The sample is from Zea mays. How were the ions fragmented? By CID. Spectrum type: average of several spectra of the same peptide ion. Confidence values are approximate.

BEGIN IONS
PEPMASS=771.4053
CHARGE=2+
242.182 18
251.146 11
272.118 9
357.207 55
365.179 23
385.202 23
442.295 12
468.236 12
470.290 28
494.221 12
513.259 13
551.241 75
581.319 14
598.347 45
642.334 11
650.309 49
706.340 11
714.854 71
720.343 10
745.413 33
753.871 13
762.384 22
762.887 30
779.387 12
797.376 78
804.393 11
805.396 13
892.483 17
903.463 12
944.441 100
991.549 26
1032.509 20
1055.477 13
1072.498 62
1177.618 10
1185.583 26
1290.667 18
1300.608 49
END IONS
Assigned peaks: 944.441 = y8, 797.376 = y7, 551.241 = y5, 714.854 = y12++, 1072.498 = y9, 357.207 = b3, 1300.608 = y11, 650.309 = y6, 598.347 = b5, 745.413 = b6, 762.887 = parent-NH3++, 470.290 = b4, 991.549 = b8, 1185.583 = y10, 365.179 = y3, 762.384 = parent-H2O++, 242.182 = b2, 892.483 = b7, 581.319 = b5-NH3, 1055.477 = y9-NH3, 442.295 = a4, 494.221 = y4, 706.340 = y12-NH3++, 1177.618 = b10
ID: LKDLQFFVGESMK
ID confidence: 0.99
Modified residues: none
Chemical formula: C71H112N16O20S
Monoisotopic mass: 1540.7960 Da
Cleavages seen: 10 of 12
Protein match: Translationally-controlled tumor protein homolog (TCTP, Q8H6A5)
Residues: 124-136
Taxon: Zea mays